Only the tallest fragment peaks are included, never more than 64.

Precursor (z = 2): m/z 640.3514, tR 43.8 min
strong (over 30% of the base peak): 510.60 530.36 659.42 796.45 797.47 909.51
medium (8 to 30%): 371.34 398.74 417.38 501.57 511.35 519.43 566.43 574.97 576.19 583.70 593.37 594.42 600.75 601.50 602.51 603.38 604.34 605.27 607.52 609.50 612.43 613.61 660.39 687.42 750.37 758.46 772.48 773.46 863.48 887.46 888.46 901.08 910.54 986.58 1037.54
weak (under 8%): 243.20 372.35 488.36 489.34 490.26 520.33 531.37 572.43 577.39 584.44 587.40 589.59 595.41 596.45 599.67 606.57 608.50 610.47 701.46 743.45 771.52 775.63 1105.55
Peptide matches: {"LEQLHELLER": "near certain"}
Mods: none; Share of listed intensity explained: 47%; Bonds covered: 7 of 9; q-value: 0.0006; Species: Pseudomonas putida; Order taken from the database: L1-E2, L8-E9
Fragment annotation:
- 417.38: y3
- 530.36: y4
- 659.42: y5
- 796.45: y6
- 398.74: y6++
- 909.51: y7
- 1037.54: y8
- 519.43: y8++
- 243.20: b2
- 371.34: b3
- 750.37: b6
- 863.48: b7
- 1105.55: b9
- 603.38: b5-H2O
- 604.34: b5-NH3
- 593.37: a5
- 531.37: y4 iso1
- 660.39: y5 iso1
- 797.47: y6 iso1
- 910.54: y7 iso1

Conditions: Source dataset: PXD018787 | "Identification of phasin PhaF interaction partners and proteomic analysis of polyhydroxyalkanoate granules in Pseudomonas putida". Sampled organism(s): Pseudomonas putida KT2440. Recorded for this sample: strain: KT2440; material: PHA granules; medium: M63 nitrogen-limited minimal medium with 15 mM sodium octanoate; time: 24 hours; extract: sucrose gradient granule isolation. The sample was digested using trypsin. The instrument in this experiment was LTQ Orbitrap Velos; ions were fragmented by CID. Expect fragment mass errors of up to 0.5 m/z.